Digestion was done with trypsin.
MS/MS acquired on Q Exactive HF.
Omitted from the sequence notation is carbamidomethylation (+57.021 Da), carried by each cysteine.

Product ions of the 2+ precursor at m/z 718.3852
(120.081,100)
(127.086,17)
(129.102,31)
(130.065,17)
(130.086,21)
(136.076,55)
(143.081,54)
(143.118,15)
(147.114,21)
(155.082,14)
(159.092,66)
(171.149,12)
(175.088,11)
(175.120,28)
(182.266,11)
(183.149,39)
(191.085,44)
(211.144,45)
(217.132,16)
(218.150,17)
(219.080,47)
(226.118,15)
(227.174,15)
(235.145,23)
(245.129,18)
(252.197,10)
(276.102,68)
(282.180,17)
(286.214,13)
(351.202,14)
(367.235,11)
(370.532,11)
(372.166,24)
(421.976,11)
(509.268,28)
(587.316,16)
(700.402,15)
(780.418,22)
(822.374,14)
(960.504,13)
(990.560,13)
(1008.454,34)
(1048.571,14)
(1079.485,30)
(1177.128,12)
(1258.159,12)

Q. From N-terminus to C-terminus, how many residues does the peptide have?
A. 14 residues in total.

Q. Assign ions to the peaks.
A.
mz,ion
147.114,y1
218.150,y2
509.268,y4
780.418,y7
990.560,y9
219.080,b2
276.102,b3
129.102,y1-H2O
130.086,y1-NH3
191.085,a2
136.076,imm(Y)

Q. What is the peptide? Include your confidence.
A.
1. SMGLGPLSAIYQAK, 99%